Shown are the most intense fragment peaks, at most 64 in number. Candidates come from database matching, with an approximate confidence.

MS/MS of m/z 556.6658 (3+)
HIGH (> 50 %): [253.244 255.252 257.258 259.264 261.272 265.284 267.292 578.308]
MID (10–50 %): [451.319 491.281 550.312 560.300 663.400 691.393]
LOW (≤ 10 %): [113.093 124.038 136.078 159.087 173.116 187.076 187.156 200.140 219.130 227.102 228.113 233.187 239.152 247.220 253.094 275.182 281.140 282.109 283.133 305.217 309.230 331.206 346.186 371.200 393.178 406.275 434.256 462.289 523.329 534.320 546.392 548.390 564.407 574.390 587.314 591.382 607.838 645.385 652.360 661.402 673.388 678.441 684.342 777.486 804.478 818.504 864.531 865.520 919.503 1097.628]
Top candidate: [+304.2071]-EGSIIDANLK[+304.2071]
Estimated probability: 99%
Alternative assignments: nothing close
Molecular formula: C61[13C]14H128N14[15N]4O23
Monoisotopic mass: 1666.9751 Da
Share of listed intensity explained: 24%
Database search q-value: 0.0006
Protein match: Conserved oligomeric Golgi complex subunit 4 (Cog4, G3HAF3)
Location: 177-186
Organism: Cricetulus griseus
Order not shown by the fragments: none
Fragment assignments:
b3 578.308
b4 691.393
a4 663.400
y1 451.319
a3 550.312
b2 491.281
b3-H2O 560.300
y2 564.407
b6 919.503
b1 434.256
y3 678.441
b4-H2O 673.388
b5 804.478
y2-H2O 546.392

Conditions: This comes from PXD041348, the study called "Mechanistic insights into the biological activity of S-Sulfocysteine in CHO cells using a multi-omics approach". Biological source: Cricetulus griseus. Recorded for this sample: run type: fraction series; strain: CHO-K1 GS; material: cells; extract: tryptic peptides, high pH reversed-phase fraction; fraction: fraction 2. The proteins were cleaved with trypsin. Instrument | timsTOF Pro.